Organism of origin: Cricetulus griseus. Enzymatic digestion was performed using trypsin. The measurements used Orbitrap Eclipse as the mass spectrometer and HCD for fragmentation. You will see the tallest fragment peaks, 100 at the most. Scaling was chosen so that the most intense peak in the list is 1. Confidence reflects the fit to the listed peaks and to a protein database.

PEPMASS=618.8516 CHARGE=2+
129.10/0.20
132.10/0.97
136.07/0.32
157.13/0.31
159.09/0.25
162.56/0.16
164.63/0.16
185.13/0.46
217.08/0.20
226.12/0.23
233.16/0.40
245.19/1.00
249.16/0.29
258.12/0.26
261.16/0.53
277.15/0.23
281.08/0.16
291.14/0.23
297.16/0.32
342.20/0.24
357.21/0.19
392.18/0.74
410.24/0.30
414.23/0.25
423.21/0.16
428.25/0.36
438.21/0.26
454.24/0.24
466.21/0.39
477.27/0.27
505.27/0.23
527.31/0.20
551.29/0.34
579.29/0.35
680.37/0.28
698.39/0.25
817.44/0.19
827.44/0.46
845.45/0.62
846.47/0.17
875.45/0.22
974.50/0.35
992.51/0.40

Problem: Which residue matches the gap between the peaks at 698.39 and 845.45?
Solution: A difference of 147.06 is observed; it matches phenylalanine (F), residue mass 147.07.

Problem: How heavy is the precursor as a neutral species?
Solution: 1235.689 Da [(m/z − 1.00728) × 2].

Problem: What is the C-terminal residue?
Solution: Residue: leucine or isoleucine (L/I).

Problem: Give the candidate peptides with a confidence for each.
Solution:
  LAATAVGGGFFLL (very strong)

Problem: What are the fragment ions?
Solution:
| m/z | ion |
|---|---|
| 132.10 | y1 |
| 157.13 | a2 |
| 185.13 | b2 |
| 233.16 | int(FL-CO) |
| 245.19 | y2 |
| 261.16 | int(FL) |
| 357.21 | b4 |
| 410.24 | b5-H2O |
| 428.25 | b5 |
| 527.31 | b6 |
| 680.37 | b9-H2O |
| 698.39 | b9 |
| 827.44 | b10-H2O |
| 845.45 | b10 |
| 974.50 | b11-H2O |
| 992.51 | b11 |